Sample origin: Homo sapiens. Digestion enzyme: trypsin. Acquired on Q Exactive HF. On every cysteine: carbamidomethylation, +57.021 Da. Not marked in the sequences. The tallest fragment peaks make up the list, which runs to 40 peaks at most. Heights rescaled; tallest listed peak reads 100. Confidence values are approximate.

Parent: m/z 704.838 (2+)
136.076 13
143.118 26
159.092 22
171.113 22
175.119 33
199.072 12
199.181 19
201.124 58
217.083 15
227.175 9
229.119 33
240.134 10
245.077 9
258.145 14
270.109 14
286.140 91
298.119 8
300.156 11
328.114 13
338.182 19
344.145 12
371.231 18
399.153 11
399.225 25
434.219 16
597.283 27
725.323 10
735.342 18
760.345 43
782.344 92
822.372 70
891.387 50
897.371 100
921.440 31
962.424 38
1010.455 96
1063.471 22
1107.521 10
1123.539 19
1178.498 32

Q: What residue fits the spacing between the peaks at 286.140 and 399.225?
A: Here the gap is 113.085, a match for leucine or isoleucine (L/I) with its residue mass of 113.084.

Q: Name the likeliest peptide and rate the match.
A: GDIIIDGGNSEYR
Assignment confidence: firm

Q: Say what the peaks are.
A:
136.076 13 Imm-Y
143.118 26 ?
159.092 22 ?
171.113 22 ?
175.119 33 y1
199.072 12 int SE-H2O
199.181 19 int II-CO
201.124 58 int DI-CO
217.083 15 int SE
227.175 9 int II
229.119 33 int DI
240.134 10 ?
245.077 9 ?
258.145 14 a3
270.109 14 ?
286.140 91 b3
298.119 8 ?
300.156 11 ?
328.114 13 ?
338.182 19 y2
344.145 12 ?
371.231 18 a4
399.153 11 ?
399.225 25 b4
434.219 16 ?
597.283 27 ?
725.323 10 y6
735.342 18 ?
760.345 43 ?
782.344 92 y7
822.372 70 ?
891.387 50 ?
897.371 100 y8
921.440 31 ?
962.424 38 ?
1010.455 96 y9
1063.471 22 ?
1107.521 10 ?
1123.539 19 y10
1178.498 32 ?

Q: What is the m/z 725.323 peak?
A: At m/z 725.323: y6, corresponding to the last 6 residues (GNSEYR), charge 1+.

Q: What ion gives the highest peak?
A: At m/z 897.371: y8, corresponding to the last 8 residues (DGGNSEYR), charge 1+.

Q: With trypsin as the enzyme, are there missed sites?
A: None present.